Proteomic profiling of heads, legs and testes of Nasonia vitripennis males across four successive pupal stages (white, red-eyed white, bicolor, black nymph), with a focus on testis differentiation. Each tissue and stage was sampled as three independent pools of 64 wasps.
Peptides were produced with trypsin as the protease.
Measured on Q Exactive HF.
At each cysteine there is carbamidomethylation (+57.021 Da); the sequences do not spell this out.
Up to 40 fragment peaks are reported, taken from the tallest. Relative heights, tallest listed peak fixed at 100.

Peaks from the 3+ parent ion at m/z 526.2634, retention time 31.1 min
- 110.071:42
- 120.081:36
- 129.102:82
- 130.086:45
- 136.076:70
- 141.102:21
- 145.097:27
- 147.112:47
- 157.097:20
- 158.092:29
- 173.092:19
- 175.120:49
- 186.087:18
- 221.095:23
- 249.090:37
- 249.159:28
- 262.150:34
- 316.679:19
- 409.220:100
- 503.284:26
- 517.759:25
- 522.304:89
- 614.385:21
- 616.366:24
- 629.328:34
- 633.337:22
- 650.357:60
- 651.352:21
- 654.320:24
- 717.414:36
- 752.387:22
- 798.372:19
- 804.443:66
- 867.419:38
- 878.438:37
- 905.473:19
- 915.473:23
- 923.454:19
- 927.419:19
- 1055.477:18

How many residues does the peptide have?
It contains 14 residues.

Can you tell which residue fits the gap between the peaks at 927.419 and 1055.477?
The distance between the peaks is 128.058, which fits the residue mass of glutamine (Q), 128.059.

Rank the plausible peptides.
TTSHVQSGEQLFSR (0.99)

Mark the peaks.
y3 = 409.220; y4 = 522.304; y5 = 650.357; y1 = 175.120; H immonium = 110.071; F immonium = 120.081; y2 = 262.150; y1-17 = 158.092; b6 = 654.320; y5-17 = 633.337; y5-18^2 = 316.679; b9 = 927.419; y8 = 923.454; b8 = 798.372; b10 = 1055.477

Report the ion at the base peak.
The peak at m/z 409.220 is the ion y3, which here means the last 3 residues (FSR), charge 1+.

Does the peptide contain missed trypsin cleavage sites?
No, none.

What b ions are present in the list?
b6, b8, b9 and b10.